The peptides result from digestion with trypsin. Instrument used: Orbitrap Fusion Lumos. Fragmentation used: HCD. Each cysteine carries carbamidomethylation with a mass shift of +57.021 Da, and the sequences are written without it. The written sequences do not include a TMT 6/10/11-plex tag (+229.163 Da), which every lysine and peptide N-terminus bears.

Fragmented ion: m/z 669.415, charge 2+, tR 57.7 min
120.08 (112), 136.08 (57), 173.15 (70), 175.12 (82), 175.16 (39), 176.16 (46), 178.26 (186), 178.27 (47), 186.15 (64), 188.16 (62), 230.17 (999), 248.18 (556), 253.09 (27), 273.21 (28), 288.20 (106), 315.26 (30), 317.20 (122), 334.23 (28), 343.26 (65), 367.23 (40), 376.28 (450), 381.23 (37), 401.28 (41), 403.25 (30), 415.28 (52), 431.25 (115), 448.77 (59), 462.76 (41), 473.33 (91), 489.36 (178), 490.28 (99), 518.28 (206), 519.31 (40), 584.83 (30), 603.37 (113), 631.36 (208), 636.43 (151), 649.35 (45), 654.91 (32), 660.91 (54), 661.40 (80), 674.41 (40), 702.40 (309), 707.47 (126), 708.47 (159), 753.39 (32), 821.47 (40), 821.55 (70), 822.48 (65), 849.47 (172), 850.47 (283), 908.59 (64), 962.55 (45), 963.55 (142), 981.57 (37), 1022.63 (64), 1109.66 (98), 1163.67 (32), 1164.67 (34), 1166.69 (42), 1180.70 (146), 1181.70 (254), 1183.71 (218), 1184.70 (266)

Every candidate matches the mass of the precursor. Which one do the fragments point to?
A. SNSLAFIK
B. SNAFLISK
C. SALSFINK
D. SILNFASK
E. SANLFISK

A (SNSLAFIK). Per candidate, the matched b and y ions number 11 for A, 5 for B, 3 for C, 3 for D and 3 for E.

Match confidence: 0.99
Matched peaks:
376.28  y1
489.36  y2
636.43  y3
707.47  y4
317.20  b1
431.25  b2
518.28  b3
631.36  b4
702.40  b5
849.47  b6
962.55  b7
403.25  a2
490.28  a3
603.37  a4
674.41  a5
821.47  a6
120.08  F immonium
230.17  tag ion